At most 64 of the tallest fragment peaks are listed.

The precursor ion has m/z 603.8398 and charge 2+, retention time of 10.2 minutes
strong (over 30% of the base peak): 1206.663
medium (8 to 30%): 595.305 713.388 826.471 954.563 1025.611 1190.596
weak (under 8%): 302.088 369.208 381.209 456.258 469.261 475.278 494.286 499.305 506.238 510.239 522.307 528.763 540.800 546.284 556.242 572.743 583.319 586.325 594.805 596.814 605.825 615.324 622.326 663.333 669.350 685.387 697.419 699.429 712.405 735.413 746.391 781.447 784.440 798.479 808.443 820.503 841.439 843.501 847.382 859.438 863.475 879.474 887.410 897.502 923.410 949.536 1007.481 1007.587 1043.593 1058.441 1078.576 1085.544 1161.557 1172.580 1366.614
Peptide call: KEERAVIKAY [near certain, 99%]
Modified residues: none; Formula: C54H91N15O16; Precursor error: -9.7 ppm; Bonds covered: 7 of 9; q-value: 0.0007; From protein: U11/U12 small nuclear ribonucleoprotein 35 kDa protein (SNRNP35, Q16560); Residues: 100-109; Organism: Homo sapiens; Observed mass: 1205.665 Da
Ions assigned:
parent 1206.663
b9 1025.611
b8 954.563
b7 826.471
b6 713.388
b9-H2O 1007.587
a7 798.479
y8 949.536
a6 685.387
y3 381.209
y9 1078.576
ERAV internal 456.258
y4 494.286
y7 820.503
y8^2 475.278

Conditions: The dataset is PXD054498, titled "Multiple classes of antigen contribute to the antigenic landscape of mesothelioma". The sample was sourced from Homo sapiens. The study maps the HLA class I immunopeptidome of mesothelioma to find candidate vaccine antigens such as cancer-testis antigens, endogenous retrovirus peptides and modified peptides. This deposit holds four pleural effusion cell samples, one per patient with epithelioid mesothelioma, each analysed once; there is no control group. Recorded for this sample: material: pleural effusion cells; clinical group: epithelioid malignant pleural mesothelioma; extract: HLA class I peptides (W6/32 immunoprecipitation). No protease step here; the peptides were measured undigested. Spectra from Bruker Daltonics timsTOF series.